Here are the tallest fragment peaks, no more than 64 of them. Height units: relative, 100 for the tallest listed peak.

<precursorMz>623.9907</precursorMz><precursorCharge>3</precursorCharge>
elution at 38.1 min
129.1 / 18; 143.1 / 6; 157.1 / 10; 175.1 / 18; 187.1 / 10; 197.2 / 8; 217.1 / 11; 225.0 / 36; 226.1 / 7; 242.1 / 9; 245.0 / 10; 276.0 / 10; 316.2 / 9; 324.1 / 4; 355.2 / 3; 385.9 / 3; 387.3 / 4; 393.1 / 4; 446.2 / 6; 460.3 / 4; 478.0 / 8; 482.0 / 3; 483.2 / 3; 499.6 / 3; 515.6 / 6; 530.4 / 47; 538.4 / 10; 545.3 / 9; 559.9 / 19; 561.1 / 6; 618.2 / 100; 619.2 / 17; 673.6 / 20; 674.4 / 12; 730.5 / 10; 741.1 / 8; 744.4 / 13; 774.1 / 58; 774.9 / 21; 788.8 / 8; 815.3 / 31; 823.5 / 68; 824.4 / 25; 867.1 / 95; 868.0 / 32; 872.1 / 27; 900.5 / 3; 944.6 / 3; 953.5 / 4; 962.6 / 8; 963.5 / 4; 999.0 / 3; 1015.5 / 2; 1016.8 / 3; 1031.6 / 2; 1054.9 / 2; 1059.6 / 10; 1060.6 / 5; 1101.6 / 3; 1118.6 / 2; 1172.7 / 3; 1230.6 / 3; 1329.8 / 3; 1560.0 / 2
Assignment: HSVSIVESNLGVGRMER, 99%
Molecular formula: C77H132N26O26S
Error: -1.3 ppm
Bonds covered: 8 of 16
Source protein: Rap guanine nucleotide exchange factor 2 (Rapgef2, Q8CHG7)
Neutral mass: 1868.950 Da
Residues whose order the peaks leave open: I5-E7, L10-E16
Assignments: 157.1 is y1-H2O, 175.1 is y1, 197.2 is a2, 225.0 is b2, 324.1 is b3, 393.1 is b4-H2O, 559.9 is y10(2+), 618.2 is precursor-H2O(3+), 730.5 is y13(2+), 774.1 is y14(2+), 823.5 is y15(2+), 867.1 is y16(2+), 900.5 is y8-NH3, 953.5 is b9, 1031.6 is y9, 1101.6 is y10-NH3, 1118.6 is y10, 1230.6 is y11-NH3, 1329.8 is y12-NH3

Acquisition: Organism of origin: Mus musculus. Sample conditions: strain: Swiss; material: brain synaptic membrane fraction; time: postnatal day 15. Proteolysis was carried out with trypsin. Data were collected with HCD fragmentation on Orbitrap Fusion. Fragments were measured at unit resolution, so match them within 0.5 m/z.